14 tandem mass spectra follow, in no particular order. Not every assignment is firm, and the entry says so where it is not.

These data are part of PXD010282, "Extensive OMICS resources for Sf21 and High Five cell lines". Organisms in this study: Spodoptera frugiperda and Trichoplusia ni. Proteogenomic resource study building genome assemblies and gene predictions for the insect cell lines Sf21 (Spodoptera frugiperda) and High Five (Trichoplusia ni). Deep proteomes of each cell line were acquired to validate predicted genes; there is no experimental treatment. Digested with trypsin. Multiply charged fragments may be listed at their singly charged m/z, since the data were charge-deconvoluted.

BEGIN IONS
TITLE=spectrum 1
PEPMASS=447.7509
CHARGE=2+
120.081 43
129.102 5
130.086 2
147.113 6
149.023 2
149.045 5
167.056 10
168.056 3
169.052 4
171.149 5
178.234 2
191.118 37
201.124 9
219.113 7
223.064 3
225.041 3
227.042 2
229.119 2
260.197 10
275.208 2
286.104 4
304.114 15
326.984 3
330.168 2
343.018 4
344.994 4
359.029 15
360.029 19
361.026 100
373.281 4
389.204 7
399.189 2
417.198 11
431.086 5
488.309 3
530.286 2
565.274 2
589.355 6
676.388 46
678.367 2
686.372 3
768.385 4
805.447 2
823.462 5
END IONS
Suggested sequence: AFSTDILK, confident, 99%
Molecular formula: C41H67N9O13; Precursor neutral mass: 893.487 Da
Identified fragments: 147.113 [y1] | 260.197 [y2] | 373.281 [y3] | 488.309 [y4] | 589.355 [y5] | 676.388 [y6] | 823.462 [y7] | 219.113 [b2] | 129.102 [y1-H2O] | 130.086 [y1-NH3] | 805.447 [y7-H2O] | 191.118 [a2] | 286.104 [STD-H2O internal] | 304.114 [STD internal] | 330.168 [TDI internal] | 417.198 [STDI internal] | 120.081 [Imm-F]

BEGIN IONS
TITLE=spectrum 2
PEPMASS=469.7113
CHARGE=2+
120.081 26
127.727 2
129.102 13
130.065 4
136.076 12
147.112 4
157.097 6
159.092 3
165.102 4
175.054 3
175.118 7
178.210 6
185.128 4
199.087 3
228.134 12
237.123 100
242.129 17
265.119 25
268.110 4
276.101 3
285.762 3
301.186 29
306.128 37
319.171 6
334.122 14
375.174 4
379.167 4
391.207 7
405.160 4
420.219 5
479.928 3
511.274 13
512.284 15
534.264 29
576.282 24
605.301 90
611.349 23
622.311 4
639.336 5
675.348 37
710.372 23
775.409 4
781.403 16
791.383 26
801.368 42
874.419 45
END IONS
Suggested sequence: M(+15.99)WANTGSR, confident, 98%
Molecular formula: C38H59N13O13S; Precursor neutral mass: 937.408 Da
Identified fragments: 175.118 [y1] | 319.171 [y3] | 420.219 [y4] | 534.264 [y5] | 605.301 [y6] | 791.383 [y7] | 334.122 [b2] | 405.160 [b3] | 306.128 [a2] | 159.092 [Imm-W]

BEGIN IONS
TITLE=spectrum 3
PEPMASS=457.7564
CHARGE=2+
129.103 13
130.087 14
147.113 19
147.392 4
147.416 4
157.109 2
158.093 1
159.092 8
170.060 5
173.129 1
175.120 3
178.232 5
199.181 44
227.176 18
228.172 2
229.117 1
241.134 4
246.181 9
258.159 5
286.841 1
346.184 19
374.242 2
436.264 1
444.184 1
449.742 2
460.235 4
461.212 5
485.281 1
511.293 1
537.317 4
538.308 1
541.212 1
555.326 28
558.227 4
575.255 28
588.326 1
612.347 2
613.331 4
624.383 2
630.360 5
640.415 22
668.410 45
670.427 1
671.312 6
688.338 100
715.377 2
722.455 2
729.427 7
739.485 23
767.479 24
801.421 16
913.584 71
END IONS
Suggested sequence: IILNDGNR, confident, 98%
Molecular formula: C38H67N13O13; Precursor neutral mass: 913.498 Da
Identified fragments: 175.120 [y1] | 346.184 [y3] | 461.212 [y4] | 575.255 [y5] | 688.338 [y6] | 801.421 [y7] | 227.176 [b2] | 157.109 [y1-H2O] | 158.093 [y1-NH3] | 444.184 [y4-NH3] | 558.227 [y5-NH3] | 671.312 [y6-NH3] | 199.181 [a2]

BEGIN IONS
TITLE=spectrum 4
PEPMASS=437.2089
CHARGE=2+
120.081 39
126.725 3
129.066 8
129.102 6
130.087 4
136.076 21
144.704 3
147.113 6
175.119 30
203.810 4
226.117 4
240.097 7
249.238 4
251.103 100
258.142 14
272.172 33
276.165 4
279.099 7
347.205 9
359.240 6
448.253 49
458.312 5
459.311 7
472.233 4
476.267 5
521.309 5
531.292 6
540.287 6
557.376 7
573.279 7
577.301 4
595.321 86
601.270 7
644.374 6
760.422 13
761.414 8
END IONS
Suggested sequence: DYFTATR, fairly confident, 85%; or something else, doubtful, 15%
Molecular formula: C39H56N10O13; Precursor neutral mass: 872.403 Da
Identified fragments: 175.119 [y1] | 276.165 [y2] | 347.205 [y3] | 448.253 [y4] | 595.321 [y5] | 279.099 [b2] | 251.103 [a2] | 120.081 [Imm-F] | 136.076 [Imm-Y]

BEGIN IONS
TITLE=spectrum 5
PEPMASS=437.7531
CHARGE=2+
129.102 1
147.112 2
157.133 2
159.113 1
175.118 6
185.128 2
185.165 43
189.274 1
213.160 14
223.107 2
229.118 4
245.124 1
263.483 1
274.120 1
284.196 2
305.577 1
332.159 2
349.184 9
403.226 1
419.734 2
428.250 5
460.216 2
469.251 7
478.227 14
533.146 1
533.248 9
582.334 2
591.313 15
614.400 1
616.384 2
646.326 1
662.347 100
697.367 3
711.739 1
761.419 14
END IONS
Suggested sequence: LVALESSR, confident, 98%
Molecular formula: C37H67N11O13; Precursor neutral mass: 873.492 Da
Identified fragments: 175.118 [y1] | 349.184 [y3] | 478.227 [y4] | 591.313 [y5] | 662.347 [y6] | 761.419 [y7] | 213.160 [b2] | 284.196 [b3] | 245.124 [y2-NH3] | 332.159 [y3-NH3] | 460.216 [y4-H2O] | 185.165 [a2] | 157.133 [AL-CO internal] | 185.128 [AL internal]

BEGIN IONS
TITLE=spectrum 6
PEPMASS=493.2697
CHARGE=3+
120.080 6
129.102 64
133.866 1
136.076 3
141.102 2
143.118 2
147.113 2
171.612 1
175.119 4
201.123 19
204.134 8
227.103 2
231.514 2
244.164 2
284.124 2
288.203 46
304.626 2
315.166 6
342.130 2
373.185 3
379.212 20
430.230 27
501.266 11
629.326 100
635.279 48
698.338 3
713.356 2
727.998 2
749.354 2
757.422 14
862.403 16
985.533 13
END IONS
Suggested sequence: not identified
Precursor neutral mass: 1476.787 Da

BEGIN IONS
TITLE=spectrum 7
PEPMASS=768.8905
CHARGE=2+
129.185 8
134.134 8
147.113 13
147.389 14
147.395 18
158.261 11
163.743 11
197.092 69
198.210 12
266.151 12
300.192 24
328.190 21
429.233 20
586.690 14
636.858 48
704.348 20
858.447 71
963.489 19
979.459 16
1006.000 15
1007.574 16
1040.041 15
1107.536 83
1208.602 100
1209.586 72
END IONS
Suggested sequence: unassigned
Precursor neutral mass: 1535.766 Da

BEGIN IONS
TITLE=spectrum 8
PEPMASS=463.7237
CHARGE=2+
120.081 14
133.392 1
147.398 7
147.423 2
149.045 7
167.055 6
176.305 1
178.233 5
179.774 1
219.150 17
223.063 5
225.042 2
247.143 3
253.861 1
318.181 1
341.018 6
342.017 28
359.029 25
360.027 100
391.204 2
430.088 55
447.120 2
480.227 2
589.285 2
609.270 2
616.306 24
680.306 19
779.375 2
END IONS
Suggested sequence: FVAESM(+15.99)AR, leaning, 80%; or something else, doubtful, 20%
Precursor neutral mass: 925.433 Da
Identified fragments: 480.227 [y4] | 609.270 [y5] | 680.306 [y6] | 779.375 [y7] | 247.143 [b2] | 318.181 [b3] | 616.306 [y6-CH4SO] | 219.150 [a2] | 120.081 [Imm-F]

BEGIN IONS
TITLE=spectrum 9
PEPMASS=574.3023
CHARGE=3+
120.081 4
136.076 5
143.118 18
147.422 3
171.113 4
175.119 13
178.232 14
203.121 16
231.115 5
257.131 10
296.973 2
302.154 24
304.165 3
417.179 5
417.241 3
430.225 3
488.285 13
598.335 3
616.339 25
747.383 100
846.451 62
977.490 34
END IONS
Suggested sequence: no reliable match
Precursor neutral mass: 1719.885 Da

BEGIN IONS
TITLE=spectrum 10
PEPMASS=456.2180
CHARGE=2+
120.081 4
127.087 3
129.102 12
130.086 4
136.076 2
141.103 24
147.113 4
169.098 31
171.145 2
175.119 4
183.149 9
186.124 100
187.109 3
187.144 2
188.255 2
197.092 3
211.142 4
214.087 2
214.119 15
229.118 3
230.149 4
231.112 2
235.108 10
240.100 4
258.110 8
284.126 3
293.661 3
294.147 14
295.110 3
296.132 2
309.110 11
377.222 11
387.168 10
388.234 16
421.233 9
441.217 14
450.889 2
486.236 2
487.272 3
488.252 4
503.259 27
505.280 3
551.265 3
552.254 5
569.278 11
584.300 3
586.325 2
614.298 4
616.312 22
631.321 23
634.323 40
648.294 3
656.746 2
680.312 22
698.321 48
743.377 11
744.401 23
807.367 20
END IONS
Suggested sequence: NVEQFM(+15.99)K, fairly confident, 95%
Molecular formula: C39H62N10O13S; Precursor neutral mass: 910.421 Da
Identified fragments: 147.113 [y1] | 294.147 [y2] | 441.217 [y3] | 569.278 [y4] | 698.321 [y5] | 214.119 [b2] | 129.102 [y1-H2O] | 130.086 [y1-NH3] | 230.149 [y2-CH4SO] | 377.222 [y3-CH4SO] | 505.280 [y4-CH4SO] | 551.265 [y4-H2O] | 552.254 [y4-NH3] | 634.323 [y5-CH4SO] | 680.312 [y5-H2O] | 197.092 [b2-NH3] | 186.124 [a2] | 120.081 [Imm-F]

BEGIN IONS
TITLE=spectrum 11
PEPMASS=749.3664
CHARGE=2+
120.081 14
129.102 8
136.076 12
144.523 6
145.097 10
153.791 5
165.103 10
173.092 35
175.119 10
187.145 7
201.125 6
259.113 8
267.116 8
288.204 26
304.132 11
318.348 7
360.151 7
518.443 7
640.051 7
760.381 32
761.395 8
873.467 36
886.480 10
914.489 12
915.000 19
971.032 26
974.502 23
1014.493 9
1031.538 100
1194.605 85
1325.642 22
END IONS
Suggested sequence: no confident match
Precursor neutral mass: 1496.718 Da

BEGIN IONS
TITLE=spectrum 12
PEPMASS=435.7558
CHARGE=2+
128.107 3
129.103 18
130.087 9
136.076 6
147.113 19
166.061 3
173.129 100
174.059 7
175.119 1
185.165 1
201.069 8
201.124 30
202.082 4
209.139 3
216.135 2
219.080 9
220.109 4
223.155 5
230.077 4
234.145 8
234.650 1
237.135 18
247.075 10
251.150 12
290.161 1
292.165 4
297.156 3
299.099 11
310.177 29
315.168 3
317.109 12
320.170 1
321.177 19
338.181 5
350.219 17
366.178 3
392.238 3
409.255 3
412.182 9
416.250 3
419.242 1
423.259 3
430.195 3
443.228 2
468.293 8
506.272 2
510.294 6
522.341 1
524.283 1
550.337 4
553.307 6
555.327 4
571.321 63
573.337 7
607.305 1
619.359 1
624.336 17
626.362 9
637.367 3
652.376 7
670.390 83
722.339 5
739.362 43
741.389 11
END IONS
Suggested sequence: SIVHLSSK, fairly confident, 90%
Molecular formula: C38H67N11O12; Precursor neutral mass: 869.497 Da
Identified fragments: 147.113 [y1] | 234.145 [y2] | 321.177 [y3] | 571.321 [y5] | 670.390 [y6] | 392.238 [y7^2] | 201.124 [b2] | 550.337 [b5] | 637.367 [b6] | 129.103 [y1-H2O] | 130.087 [y1-NH3] | 216.135 [y2-H2O] | 416.250 [y4-H2O] | 553.307 [y5-H2O] | 652.376 [y6-H2O] | 419.242 [b4-H2O] | 619.359 [b6-H2O] | 173.129 [a2] | 522.341 [a5] | 209.139 [VH-CO internal] | 223.155 [HL-CO internal] | 237.135 [VH internal] | 251.150 [HL internal] | 320.170 [HLS-H2O internal] | 338.181 [HLS internal] | 350.219 [IVH internal]

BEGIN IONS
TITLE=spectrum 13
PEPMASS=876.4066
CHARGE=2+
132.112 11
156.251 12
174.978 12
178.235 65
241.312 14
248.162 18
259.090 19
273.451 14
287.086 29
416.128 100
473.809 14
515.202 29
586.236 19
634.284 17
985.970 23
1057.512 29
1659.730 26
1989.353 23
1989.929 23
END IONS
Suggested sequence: unknown
Precursor neutral mass: 1750.799 Da

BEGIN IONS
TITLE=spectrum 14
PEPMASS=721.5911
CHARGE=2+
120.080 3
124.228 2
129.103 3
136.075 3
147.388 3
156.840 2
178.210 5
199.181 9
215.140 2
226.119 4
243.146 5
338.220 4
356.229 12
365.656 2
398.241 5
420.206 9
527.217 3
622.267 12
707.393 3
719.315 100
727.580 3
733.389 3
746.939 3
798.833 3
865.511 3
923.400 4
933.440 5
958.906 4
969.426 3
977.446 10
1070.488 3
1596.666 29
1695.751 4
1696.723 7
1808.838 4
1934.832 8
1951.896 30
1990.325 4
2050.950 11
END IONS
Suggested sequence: not identified
Precursor neutral mass: 1441.168 Da